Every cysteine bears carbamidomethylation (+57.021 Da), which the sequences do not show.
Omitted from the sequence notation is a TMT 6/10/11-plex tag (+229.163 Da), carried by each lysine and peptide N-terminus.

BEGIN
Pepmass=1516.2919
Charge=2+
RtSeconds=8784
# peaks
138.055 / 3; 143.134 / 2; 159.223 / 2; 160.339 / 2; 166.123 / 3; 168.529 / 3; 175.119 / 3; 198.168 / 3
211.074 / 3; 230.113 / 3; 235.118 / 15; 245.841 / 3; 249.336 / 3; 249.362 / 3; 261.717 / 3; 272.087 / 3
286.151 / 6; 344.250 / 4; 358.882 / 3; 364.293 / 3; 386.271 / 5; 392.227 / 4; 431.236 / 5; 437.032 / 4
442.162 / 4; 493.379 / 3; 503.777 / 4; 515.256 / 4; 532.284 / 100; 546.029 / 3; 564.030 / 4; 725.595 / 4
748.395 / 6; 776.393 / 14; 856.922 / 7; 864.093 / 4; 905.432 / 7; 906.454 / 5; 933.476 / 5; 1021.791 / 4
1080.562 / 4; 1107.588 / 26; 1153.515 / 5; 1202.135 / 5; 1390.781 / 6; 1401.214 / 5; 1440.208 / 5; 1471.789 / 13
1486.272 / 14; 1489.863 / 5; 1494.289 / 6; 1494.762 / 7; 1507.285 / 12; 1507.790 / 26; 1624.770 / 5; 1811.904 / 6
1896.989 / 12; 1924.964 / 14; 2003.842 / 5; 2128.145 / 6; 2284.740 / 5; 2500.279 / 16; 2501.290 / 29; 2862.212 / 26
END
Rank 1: RTCEEHQLCVVAVLPHILDTGAAGR
Certainty: high
Monoisotopic mass: 3030.5694 Da
Explained intensity: 58%
Bond coverage: 10 of 24
Protein: Protein disulfide-isomerase A6 (PDIA6, Q15084)
Taxon: Homo sapiens
Precursor neutral mass: 3030.569 Da
Order not fixed by the main ion series: T2-E4, H6-V11, P15-D19, G21-G24
Matched peaks: y1 175.119, TGA internal 230.113, PH internal 235.118, y3-NH3 286.151, b1 386.271, y5 431.236, y6-NH3 515.256, y6 532.284, a4 748.395, b4 776.393, b12++ 856.922, b5 905.432, b13++ 906.454, y11 1107.588, b7-NH3 1153.515, y14 1390.781, precursor-H2O++ 1507.285, precursor-NH3++ 1507.790, b11-NH3 1624.770, b13 1811.904, b19 2500.279, b19 isotope 2501.290

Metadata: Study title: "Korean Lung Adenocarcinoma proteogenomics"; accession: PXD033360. The sample derives from Homo sapiens. Experimental condition: material: lung tissue; clinical group: never-smoker lung adenocarcinoma without EGFR or ALK alteration; extract: tryptic peptides, high-pH reversed-phase fraction, global proteome; fraction: 23. The digestion used trypsin. MS instrument: Q Exactive | fragmentation: HCD.